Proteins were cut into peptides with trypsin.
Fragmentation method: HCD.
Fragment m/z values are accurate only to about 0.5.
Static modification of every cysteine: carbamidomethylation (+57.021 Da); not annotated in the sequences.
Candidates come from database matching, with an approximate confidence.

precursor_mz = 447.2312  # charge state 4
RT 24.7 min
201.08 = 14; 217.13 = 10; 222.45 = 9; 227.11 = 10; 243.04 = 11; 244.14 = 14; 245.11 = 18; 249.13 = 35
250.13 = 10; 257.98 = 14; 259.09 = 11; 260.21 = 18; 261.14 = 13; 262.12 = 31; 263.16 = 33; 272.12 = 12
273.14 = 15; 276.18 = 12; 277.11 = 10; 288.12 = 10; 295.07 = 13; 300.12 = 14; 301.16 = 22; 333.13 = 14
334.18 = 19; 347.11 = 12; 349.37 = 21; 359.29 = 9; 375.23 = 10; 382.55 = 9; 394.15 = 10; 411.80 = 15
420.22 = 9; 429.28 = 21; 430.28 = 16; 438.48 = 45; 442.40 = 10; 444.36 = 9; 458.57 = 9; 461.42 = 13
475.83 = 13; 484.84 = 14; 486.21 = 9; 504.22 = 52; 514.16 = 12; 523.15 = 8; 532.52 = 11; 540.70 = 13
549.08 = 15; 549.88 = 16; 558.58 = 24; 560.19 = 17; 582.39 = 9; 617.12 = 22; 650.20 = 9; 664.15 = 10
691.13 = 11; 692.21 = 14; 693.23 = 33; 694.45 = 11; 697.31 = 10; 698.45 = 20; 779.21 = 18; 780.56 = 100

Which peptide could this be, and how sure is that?
LYGAGHAAGGAYHNVSIK (very high, 99%)

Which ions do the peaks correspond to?
260.21 (y2), 347.11 (y3), 560.19 (y5), 697.31 (y6), 504.22 (y16+++), 334.18 (b3), 249.13 (a2)

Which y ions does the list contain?
y2, y3, y5, y6 and y16.

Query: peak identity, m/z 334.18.
The ion b3 accounts for m/z 334.18: the first 3 residues (LYG), charge 1+.

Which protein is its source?
Uncharacterized protein YhbF (yhbF, P39133), residues 11 to 28.